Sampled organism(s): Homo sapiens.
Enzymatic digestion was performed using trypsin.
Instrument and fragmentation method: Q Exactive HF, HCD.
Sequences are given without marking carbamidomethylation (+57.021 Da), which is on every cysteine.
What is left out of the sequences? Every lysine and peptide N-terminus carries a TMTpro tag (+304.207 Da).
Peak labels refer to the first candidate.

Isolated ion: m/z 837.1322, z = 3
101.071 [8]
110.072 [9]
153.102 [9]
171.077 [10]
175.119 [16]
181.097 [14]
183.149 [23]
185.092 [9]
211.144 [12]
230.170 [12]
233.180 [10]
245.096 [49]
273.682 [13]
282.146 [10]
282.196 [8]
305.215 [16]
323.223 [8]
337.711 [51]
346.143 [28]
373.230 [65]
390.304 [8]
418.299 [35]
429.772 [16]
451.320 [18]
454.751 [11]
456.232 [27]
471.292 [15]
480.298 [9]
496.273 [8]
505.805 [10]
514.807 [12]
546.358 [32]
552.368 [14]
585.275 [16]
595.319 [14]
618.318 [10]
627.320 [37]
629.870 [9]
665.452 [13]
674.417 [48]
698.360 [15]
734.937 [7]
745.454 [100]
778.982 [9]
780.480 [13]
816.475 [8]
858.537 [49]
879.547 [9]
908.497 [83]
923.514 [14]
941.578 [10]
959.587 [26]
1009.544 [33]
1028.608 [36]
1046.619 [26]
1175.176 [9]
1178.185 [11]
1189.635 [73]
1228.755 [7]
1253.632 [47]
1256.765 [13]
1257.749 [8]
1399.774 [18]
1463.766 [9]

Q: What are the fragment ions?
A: 101.071 = imm. Q, 110.072 = imm. H, 175.119 = y(1), 183.149 = int PL-CO, 185.092 = int SP, 211.144 = int PL, 245.096 = int PM[+15.9949], 305.215 = intact tag, 346.143 = int PM[+15.9949]T, 390.304 = a(1), 418.299 = b(1), 454.751 = y(8) 2+, 456.232 = y(4), 496.273 = y(9)-H2O 2+, 546.358 = b(2), 585.275 = y(5), 595.319 = y(11)-CH4SO 2+, 618.318 = y(11)-H2O 2+, 627.320 = y(11) 2+, 674.417 = b(3), 698.360 = y(6), 745.454 = b(4), 858.537 = b(5), 908.497 = y(8), 941.578 = b(6)-H2O, 959.587 = b(6), 1009.544 = y(9), 1028.608 = b(7)-H2O, 1046.619 = b(7), 1189.635 = y(11)-CH4SO, 1228.755 = a(9), 1253.632 = y(11), 1256.765 = b(9), 1399.774 = y(13)-CH4SO, 1463.766 = y(13)

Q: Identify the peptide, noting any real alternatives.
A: IQQALTSPLPM[+15.9949]TPILEGSHR (very high)

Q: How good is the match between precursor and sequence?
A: We calculate m/z 837.1304, so the error is +2.1 ppm.

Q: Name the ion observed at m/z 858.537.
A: m/z: 858.537 | Ion: b(5) | Description: the first 5 residues (IQQAL), charge 1+

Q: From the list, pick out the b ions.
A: b1, b2, b3, b4, b5, b6, b7 and b9.